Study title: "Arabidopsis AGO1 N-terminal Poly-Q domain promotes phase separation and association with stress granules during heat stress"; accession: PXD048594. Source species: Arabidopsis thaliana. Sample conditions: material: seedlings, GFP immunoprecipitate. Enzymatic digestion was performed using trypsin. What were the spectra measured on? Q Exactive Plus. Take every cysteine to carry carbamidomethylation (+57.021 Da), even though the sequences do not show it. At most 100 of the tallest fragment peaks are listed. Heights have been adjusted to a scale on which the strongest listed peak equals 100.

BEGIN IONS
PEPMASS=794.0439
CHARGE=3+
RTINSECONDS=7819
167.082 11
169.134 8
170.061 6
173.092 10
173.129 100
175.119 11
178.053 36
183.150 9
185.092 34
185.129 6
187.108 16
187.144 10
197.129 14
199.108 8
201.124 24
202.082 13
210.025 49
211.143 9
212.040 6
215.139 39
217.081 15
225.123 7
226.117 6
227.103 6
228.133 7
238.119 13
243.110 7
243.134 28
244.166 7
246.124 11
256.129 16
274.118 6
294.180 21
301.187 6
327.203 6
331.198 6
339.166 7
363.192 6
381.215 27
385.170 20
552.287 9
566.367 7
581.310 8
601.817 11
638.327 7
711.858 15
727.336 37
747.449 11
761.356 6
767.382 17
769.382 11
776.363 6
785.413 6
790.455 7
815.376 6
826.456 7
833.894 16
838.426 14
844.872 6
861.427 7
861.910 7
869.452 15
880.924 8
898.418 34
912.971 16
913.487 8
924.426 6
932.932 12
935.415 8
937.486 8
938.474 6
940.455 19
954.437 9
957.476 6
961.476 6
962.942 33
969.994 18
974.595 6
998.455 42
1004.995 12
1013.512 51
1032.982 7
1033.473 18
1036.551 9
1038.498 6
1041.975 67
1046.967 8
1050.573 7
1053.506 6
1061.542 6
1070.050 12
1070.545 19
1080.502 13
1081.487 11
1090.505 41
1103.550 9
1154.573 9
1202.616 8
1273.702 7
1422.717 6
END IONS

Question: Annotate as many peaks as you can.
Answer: {"y(2) +FK": 294.180, "y(3) +S": 381.215, "y(9) 2+": 581.310, "y(10) 2+ +N": 638.327, "y(11) +F": 1422.717, "y(11) 2+": 711.858, "y(12) 2+ +D": 769.382, "y(13) 2+ +E": 833.894, "y(14) 2+ +E": 898.418, "y(15) 2+ +E": 962.942, "y(16) 2+ +A": 998.455, "y(17) 2+ +S": 1041.975, "y(18) 2+ +P": 1090.505, "y(18) 3+": 727.336, "b(2) +SI": 201.124, "y(15)-NH3 2+": 954.437, "y(17)-H2O 2+": 1032.982, "y(17)-NH3 2+": 1033.473, "y(18)-H2O 2+": 1081.487, "b(16)-NH3 2+": 935.415, "a(2)": 173.129, "PSA-H2O internal": 238.119, "PSA internal": 256.129, "PSAE internal": 385.170}

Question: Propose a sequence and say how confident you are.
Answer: SIPSAEEEDFNYRFNSISFK
Reliability: 99%